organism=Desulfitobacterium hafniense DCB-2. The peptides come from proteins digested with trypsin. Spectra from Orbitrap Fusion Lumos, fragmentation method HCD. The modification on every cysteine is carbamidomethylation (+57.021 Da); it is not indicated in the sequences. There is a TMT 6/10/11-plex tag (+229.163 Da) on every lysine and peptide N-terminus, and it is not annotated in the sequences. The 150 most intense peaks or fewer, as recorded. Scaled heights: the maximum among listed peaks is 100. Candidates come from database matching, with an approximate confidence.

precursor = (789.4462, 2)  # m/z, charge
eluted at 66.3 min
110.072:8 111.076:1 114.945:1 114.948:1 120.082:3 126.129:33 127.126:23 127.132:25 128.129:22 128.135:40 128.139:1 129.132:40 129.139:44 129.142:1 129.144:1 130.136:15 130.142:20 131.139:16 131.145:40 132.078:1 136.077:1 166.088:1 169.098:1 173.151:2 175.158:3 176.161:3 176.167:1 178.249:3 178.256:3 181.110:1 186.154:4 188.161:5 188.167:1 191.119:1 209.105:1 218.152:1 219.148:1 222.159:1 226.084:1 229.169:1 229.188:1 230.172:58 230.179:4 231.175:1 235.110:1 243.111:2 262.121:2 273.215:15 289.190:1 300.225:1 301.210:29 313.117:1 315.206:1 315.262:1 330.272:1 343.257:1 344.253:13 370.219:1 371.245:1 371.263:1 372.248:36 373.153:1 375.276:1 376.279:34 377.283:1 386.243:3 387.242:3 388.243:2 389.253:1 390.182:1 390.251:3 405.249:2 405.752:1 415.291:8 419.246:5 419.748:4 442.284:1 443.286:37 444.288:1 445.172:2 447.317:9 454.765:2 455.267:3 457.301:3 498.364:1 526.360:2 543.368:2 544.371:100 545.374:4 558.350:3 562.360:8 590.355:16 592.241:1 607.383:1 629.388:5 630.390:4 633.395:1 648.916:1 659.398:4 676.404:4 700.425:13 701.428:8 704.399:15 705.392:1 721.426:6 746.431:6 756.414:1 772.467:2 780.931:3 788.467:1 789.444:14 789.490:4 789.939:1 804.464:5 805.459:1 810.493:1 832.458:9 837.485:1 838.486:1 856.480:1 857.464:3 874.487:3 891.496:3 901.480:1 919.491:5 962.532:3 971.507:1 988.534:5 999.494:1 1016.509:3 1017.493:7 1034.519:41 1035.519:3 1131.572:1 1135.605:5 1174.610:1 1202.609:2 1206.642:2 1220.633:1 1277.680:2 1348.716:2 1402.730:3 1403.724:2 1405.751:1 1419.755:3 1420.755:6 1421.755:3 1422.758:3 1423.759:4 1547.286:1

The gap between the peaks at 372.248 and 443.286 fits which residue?
The gap equals 71.038 and corresponds to alanine (A), which has a residue mass of 71.037.

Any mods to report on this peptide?
Modifications to report: none.

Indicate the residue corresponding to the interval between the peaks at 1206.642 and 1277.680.
The step is 71.038; alanine (A) has residue mass 71.037 and matches it.

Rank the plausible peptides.
* AAAFNQSDPAK - 99%

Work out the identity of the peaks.
544.371 = y3+; 230.172 = tag ion; 129.139 = reporter ion; 1034.519 = b8+; 129.132 = reporter ion; 128.135 = reporter ion; 131.145 = reporter ion; 443.286 = b3+; 372.248 = b2+; 376.279 = y1+; 126.129 = reporter ion; 301.210 = b1+; 127.132 = reporter ion; 127.126 = reporter ion; 128.129 = reporter ion; 130.142 = reporter ion; 590.355 = b4+; 131.139 = reporter ion; 704.399 = b5+; 130.136 = reporter ion; 273.215 = a1+; 789.444 = precursor++; 344.253 = a2+; 832.458 = b6+; 447.317 = y2+; 415.291 = a3+; 562.360 = a4+; 1017.493 = b8-NH3+; 746.431 = y5+; 988.534 = y7+; 919.491 = b7+; 804.464 = a6+; 1135.605 = y8+; 659.398 = y4+; 545.374 = y3+ M+1; 676.404 = a5+; 120.082 = immonium F; 874.487 = y6+; 780.931 = precursor-NH3++; 1035.519 = b8+ M+1; 857.464 = y6-NH3+; 891.496 = a7+; 1016.509 = b8-H2O+; 243.111 = internal NQ; 1277.680 = y10+; 1206.642 = y9+; 262.121 = internal FN; 526.360 = y3-H2O+; 445.172 = internal NQSD; 1202.609 = b10+; 971.507 = y7-NH3+; 390.182 = internal FNQ; 231.175 = tag ion M+1; 1131.572 = b9+; 129.142 = reporter ion; 377.283 = y1+ M+1; 444.288 = b3+ M+1; 129.144 = reporter ion; 901.480 = b7-H2O+; 1174.610 = a10+; 169.098 = internal PA; 128.139 = reporter ion; 789.939 = precursor++ M+1; 856.480 = y6-H2O+

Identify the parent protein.
Glycosyl transferase family 2 (Dhaf_4180, B8FTU6), residues 183 to 193.

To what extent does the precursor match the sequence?
The error is +10.4 ppm, given a calculated m/z of 789.4380.